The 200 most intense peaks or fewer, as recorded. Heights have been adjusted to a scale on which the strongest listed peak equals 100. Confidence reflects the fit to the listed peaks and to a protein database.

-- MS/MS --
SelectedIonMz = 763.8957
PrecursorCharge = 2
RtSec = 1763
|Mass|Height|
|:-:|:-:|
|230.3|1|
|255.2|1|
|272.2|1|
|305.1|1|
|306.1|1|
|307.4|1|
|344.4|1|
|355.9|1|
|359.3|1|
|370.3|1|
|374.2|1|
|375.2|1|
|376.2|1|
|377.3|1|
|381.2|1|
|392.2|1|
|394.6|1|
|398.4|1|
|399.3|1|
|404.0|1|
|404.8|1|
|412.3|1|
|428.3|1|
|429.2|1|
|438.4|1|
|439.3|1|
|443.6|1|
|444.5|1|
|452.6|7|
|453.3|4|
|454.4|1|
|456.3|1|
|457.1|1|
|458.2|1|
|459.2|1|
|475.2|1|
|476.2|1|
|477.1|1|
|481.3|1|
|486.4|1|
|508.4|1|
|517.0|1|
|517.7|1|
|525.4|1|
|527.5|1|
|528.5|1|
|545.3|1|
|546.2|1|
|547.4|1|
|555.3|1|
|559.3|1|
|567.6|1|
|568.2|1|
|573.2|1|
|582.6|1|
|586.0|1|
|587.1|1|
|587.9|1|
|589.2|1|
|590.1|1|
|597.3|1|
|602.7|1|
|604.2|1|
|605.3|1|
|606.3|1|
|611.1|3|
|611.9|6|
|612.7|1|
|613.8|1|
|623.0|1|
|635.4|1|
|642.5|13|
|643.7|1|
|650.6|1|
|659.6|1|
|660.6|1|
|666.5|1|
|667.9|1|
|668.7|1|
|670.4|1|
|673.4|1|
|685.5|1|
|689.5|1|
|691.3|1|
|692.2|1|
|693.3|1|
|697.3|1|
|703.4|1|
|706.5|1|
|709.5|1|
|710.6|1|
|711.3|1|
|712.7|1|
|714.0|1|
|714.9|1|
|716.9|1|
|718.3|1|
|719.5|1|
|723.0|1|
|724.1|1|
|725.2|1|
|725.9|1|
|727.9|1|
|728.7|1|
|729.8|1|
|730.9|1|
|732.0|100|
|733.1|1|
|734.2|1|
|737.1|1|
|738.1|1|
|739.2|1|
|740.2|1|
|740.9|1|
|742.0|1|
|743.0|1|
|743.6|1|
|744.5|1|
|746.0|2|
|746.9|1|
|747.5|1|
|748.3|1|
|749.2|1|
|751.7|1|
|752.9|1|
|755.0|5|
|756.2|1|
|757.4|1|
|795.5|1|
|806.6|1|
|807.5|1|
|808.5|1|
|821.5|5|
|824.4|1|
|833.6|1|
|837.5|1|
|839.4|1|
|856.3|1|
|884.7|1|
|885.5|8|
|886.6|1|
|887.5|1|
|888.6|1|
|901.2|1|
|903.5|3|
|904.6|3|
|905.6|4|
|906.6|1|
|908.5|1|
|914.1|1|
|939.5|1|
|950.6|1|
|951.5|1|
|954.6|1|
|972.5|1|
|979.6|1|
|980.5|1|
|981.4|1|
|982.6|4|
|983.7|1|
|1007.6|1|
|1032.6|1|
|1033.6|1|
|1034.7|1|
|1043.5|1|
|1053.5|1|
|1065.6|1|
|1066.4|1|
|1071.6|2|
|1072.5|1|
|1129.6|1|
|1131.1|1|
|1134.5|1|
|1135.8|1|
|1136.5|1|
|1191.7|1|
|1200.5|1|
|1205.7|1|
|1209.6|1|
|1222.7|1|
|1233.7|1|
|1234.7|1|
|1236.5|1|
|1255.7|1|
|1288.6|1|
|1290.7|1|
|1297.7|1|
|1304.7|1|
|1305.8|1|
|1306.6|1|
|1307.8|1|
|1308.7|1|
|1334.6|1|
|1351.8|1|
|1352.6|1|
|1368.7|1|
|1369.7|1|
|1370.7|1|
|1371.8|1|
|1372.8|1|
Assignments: 982.6 -> y9, 642.5 -> b4 or y6, 885.5 -> y8 or b6, 755.0 -> prec-H2O++, 983.7 -> y9 M+1
ID: [+229.1629]-PAM[+15.9949]PQDSVPSPR
Est. probability: 90%
Elemental formula: C62[13C]4H108N17[15N]O21S
Calculated mass: 1525.7762 Da
Mass error: +0.4 ppm
Share of listed intensity explained: 13%
Backbone bonds with an ion: 1 of 11
Protein match: ATP-citrate synthase (ACLY, P53396)
Residues: 472-483
Protein's organism: Homo sapiens

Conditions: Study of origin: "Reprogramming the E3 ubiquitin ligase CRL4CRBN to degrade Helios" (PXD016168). The sample comes from Homo sapiens. Sample conditions: run type: fraction series; strain: Jurkat; material: cells; health: T-cell acute lymphoblastic leukemia cell line; time: 4 hours; tmt channels: vehicle (DMSO) x3, ALV1 1 µM, ALV2 1 µM; fraction: 14. Proteolytic enzyme: trypsin. The peptide ions were fragmented by CID; the mass spectrometer was Orbitrap Fusion Lumos. Expect fragment mass errors of up to 0.5 m/z.